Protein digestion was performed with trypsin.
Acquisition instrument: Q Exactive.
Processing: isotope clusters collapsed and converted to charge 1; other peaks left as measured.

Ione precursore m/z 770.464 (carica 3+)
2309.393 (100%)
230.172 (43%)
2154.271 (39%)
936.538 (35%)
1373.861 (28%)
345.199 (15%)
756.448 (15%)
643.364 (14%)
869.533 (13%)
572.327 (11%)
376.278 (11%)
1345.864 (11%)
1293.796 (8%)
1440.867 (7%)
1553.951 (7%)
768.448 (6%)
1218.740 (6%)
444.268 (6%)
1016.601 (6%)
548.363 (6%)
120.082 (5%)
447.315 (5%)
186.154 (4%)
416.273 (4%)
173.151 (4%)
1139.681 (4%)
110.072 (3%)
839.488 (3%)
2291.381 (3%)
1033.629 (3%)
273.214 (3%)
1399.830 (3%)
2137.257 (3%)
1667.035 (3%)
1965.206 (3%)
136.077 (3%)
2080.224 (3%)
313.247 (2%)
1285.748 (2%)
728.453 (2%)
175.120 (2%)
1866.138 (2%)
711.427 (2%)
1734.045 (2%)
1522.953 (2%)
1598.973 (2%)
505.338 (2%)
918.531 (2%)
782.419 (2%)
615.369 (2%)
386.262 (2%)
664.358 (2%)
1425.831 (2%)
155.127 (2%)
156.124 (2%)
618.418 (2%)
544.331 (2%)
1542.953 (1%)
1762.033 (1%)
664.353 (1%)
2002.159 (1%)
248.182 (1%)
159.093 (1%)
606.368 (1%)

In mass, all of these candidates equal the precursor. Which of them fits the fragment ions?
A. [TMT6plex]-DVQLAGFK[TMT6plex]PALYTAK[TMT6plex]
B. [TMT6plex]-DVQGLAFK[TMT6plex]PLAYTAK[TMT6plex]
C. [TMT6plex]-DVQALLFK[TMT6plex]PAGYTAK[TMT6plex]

C, i.e. [TMT6plex]-DVQALLFK[TMT6plex]PAGYTAK[TMT6plex].

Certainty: near certain
Peak annotations: 120.082 is immonium F, 136.077 is immonium Y, 230.172 is whole tag, 345.199 is b1, 376.278 is y1, 416.273 is a2, 444.268 is b2, 447.315 is y2, 505.338 is int. FK[TMT6plex], 544.331 is a3, 548.363 is y3, 572.327 is b3, 615.369 is a4, 618.418 is int. LFK[TMT6plex], 643.364 is b4, 711.427 is y4, 728.453 is a5, 756.448 is b5, 768.448 is y5, 839.488 is y6, 869.533 is b6, 918.531 is y7-H2O, 936.538 is y7, 1016.601 is b7, 1293.796 is y8, 1345.864 is a8, 1373.861 is b8, 1440.867 is y9, 1553.951 is y10, 1598.973 is b11, 1667.035 is y11, 1734.045 is a12, 1762.033 is b12, 1866.138 is y13, 1965.206 is y14, 2309.393 is precursor